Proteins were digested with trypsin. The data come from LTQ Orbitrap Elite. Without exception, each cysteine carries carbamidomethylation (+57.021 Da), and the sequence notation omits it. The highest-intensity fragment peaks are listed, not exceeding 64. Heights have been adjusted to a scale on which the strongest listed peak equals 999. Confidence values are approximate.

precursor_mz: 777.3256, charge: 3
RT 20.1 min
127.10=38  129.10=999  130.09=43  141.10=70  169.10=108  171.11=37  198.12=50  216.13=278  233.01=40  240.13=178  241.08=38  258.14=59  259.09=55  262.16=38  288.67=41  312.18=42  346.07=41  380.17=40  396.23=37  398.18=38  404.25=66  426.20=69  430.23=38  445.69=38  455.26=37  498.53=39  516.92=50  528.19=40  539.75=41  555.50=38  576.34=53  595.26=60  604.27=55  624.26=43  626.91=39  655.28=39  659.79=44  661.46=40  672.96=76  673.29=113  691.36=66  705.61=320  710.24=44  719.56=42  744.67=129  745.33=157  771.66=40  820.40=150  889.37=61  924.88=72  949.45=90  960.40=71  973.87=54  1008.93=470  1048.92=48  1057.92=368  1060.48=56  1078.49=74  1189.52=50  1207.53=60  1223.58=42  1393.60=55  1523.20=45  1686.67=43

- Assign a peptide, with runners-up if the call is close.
  SKPAAADS(ph)EGEEEEEDTAKEK
P(correct): 99%

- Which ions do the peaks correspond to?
  m/z 129.10: y1-18
m/z 130.09: y1-17
m/z 141.10: int(PA-28)
m/z 169.10: int(PA)
m/z 198.12: b2-18
m/z 216.13: b2
m/z 240.13: int(PAA)
m/z 241.08: int(EE-18)
m/z 258.14: y2-18
m/z 259.09: int(EE)
m/z 288.67: y5^2+
m/z 404.25: y3
m/z 426.20: int(PAAAD)
m/z 430.23: int(TAKE)
m/z 455.26: b5
m/z 539.75: y9^2+
m/z 576.34: y5
m/z 595.26: y10-18^2+
m/z 604.27: y10^2+
m/z 659.79: y11-18^2+
m/z 691.36: y6
m/z 705.61: y19^3+
m/z 744.67: precursor-98^3+
m/z 771.66: precursor-17^3+
m/z 820.40: y7
m/z 889.37: y16-98^2+
m/z 924.88: y17-98^2+
m/z 949.45: y8
m/z 960.40: y18-98^2+
m/z 973.87: y17^2+
m/z 1008.93: y19-98^2+
m/z 1048.92: y19-18^2+
m/z 1057.92: y19^2+
m/z 1060.48: y9-18
m/z 1078.49: y9
m/z 1189.52: y10-18
m/z 1207.53: y10
m/z 1393.60: y12